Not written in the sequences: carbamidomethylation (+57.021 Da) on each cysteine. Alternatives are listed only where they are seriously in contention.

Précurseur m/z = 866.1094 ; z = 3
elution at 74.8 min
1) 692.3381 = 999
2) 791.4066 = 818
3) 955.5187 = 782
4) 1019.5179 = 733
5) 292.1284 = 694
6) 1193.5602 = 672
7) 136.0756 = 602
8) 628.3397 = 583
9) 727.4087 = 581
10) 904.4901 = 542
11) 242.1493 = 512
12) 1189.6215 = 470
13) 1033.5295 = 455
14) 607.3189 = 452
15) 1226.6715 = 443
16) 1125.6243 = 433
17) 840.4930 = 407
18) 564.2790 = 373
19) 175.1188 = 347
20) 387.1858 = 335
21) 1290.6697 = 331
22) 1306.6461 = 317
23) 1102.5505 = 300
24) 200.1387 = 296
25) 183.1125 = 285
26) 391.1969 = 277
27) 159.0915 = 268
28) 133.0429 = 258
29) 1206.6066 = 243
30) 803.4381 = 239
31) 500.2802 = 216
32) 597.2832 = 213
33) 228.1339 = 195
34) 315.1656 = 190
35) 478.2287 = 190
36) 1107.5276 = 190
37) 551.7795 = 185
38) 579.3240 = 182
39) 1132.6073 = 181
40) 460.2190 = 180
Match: LQVEHPVTECITGLDLVQEM[Oxidation]IR - high
Modifications: oxidation on M20 | Formula: C111H186N30O37S2 | Monoisotopic mass: 2595.3037 Da | Cleavages seen: 14 of 21 | Taxon: Homo sapiens | Measured neutral mass: 2595.306 Da
Ion assignments: 133.0429: immonium C(cam), 175.1188: y1, 200.1387: internal QV-CO, 228.1339: internal QV, 242.1493: b2, 387.1858: internal TGLD, 500.2802: y4-CH4SO, 564.2790: y4, 579.3240: a5, 597.2832: b10++, 607.3189: b5, 628.3397: y5-CH4SO, 692.3381: y5, 727.4087: y6-CH4SO, 791.4066: y6, 803.4381: b7, 840.4930: y7-CH4SO, 904.4901: b8, 955.5187: y8-CH4SO, 1019.5179: y8, 1033.5295: b9, 1125.6243: y10-CH4SO, 1132.6073: y9, 1189.6215: y10, 1193.5602: b10, 1226.6715: y11-CH4SO, 1290.6697: y11, 1306.6461: b11

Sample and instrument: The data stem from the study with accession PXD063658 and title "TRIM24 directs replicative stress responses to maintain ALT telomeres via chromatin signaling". The sample was obtained from Homo sapiens. Sample conditions: material: cells; extract: streptavidin pull-down of biotinylated proteins. Protease used: trypsin. The peptide ions were fragmented by HCD; the mass spectrometer was Orbitrap Fusion Lumos.